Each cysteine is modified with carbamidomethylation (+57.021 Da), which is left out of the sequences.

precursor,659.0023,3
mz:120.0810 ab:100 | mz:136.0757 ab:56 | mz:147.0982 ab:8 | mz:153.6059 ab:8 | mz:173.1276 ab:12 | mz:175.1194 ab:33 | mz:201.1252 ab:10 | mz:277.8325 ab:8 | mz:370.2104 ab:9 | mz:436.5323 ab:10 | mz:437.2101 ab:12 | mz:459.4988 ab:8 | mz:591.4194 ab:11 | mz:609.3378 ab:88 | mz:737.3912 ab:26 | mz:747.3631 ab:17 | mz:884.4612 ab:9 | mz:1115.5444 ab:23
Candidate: YDGQIAVLGSSFQSFLSR
Confidence in the match: 90%
Chemical formula: C89H135N23O28 | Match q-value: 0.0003 | Protein's organism: Trypanosoma brucei | Measured neutral mass: 1973.985 Da
Peak labels:
120.0810: imm F
136.0757: imm Y
175.1194: y1
370.2104: internal GQIA
609.3378: y5
737.3912: y6
747.3631: b7
884.4612: y7
1115.5444: y10

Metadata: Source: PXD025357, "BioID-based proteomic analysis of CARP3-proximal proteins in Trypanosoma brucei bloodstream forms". organism=Trypanosoma brucei. Conditions of this sample: material: cells; time: bloodstream form. Protease used: trypsin. MS instrument: Q Exactive. Fragment peaks have been charge-reduced to 1+ wherever their charge could be determined.